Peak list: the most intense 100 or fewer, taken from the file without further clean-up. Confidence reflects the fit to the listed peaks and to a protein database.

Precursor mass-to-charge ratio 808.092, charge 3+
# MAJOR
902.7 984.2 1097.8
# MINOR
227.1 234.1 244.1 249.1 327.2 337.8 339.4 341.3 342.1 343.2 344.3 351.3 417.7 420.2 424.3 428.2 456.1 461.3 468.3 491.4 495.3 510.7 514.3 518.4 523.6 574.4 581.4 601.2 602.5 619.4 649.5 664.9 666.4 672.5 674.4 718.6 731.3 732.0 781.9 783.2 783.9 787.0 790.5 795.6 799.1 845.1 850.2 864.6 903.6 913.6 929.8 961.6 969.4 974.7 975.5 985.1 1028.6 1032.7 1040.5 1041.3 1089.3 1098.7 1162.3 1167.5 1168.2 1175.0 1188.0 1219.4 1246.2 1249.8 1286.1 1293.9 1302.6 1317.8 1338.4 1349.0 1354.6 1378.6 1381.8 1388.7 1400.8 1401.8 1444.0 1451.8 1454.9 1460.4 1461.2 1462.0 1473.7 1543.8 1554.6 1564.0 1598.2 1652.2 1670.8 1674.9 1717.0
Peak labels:
y12²⁺: 674.4
y13²⁺ +N: 731.3
y14²⁺ +Q: 795.6
y15²⁺ +V: 845.1
y16²⁺ +D: 902.7
y17²⁺ +Y: 984.2
y18²⁺ +L: 1040.5
y19²⁺ +N: 1097.8
y20²⁺ +E: 1162.3
b3 +VEN: 343.2
b4 +L: 456.1
b5 +Y: 619.4
b8 +DVQ: 961.6
b5-H2O: 601.2
Ranking: {"VENLYDVQNVDVISHINTALR(+10.01)": "confident"}
Modifications: a heavy SILAC label on R21
Chemical formula: C99[13C]6H170N26[15N]4O35
Theoretical neutral mass: 2421.2528 Da
Bonds covered: 9 of 20
Residues the ladder does not order: V10-R21

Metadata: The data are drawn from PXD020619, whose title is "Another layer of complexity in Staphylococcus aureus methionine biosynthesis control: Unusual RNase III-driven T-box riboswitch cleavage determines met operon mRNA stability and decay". Taxonomy: Staphylococcus aureus subsp. aureus str. Newman. Glass-bead lysis, TCEP reduction, iodoacetamide alkylation, tryptic in-solution digest, C18 ZipTip desalting; nanoLC (20 cm C18, 180 min acetonitrile gradient) on Orbitrap Elite/Velos Pro, full scan at 60,000 resolution, top-20 CID MS/MS in ion trap. Conditions of this sample: strain: Newman; material: cells; medium: chemically defined medium without methionine; treatment: methionine addition after methionine deprivation; dose: 10 mM methionine. Peptides were produced with trypsin as the protease. Fragment masses are of low resolution, good to about 0.5 m/z.